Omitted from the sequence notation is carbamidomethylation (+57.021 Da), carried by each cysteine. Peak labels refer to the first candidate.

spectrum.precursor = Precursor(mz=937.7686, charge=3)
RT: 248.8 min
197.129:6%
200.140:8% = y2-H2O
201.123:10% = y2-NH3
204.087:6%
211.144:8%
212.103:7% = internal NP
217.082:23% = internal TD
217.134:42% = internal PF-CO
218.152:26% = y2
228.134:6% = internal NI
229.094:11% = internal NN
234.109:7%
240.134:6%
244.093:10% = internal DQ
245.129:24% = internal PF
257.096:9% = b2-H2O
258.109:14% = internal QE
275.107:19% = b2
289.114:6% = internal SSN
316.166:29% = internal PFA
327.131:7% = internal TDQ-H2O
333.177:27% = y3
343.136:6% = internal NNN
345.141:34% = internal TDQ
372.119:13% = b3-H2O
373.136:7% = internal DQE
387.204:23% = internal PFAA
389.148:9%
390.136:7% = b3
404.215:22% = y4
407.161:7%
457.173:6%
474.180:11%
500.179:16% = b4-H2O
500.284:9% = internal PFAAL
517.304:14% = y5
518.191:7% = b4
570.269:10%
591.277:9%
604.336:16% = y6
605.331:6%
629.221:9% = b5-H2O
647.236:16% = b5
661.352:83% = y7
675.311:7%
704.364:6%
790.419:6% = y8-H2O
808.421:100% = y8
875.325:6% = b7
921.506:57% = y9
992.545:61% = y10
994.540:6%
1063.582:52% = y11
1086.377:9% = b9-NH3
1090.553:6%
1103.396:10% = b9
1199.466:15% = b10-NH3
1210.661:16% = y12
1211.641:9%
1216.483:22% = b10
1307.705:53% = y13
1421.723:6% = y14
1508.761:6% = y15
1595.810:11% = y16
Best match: [+42.0106]-MTDQENNNNISSNPFAALFGSLADAK
Conf.: near certain
Modified residues: acetylation on the N-terminus
Monoisotopic mass: 2810.2817 Da
Explained intensity: 89%
Bond coverage: 21 of 25
Protein's organism: Homo sapiens
Neutral mass: 2810.284 Da
Order taken from the database: M1-T2, A25-K26

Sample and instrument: Sample organism: Homo sapiens. Experimental condition: material: cell line; strain: CAOV3. Digestion enzyme: trypsin. Precursor fragmentation: HCD.